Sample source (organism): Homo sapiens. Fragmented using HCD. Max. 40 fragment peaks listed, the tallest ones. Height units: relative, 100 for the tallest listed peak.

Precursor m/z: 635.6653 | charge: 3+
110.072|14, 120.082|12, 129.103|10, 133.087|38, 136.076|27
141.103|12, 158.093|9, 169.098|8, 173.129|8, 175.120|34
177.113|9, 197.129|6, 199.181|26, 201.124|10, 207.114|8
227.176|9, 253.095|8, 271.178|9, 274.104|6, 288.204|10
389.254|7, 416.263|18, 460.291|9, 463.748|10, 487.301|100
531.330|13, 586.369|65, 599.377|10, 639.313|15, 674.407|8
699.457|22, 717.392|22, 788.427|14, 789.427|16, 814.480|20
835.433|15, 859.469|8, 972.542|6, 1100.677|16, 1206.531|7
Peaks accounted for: 175.120 [y1], 288.204 [y2], 416.263 [y3], 487.301 [y4], 586.369 [y5], 699.457 [y6], 814.480 [y7], 972.542 [y9], 227.176 [b2], 1206.531 [b12], 158.093 [y1-NH3], 271.178 [y2-NH3], 199.181 [a2], 274.104 [DSA internal], 136.076 [immonium Y]
Top candidate: IIADNAGYDSADLVAQLR (99%)
Mass error: +5.3 ppm
Matched intensity: 55%
Bonds covered: 9 of 17
Protein's organism: Homo sapiens
Precursor neutral mass: 1903.974 Da
Order not fixed by the main ion series: A3-D9, S10-A11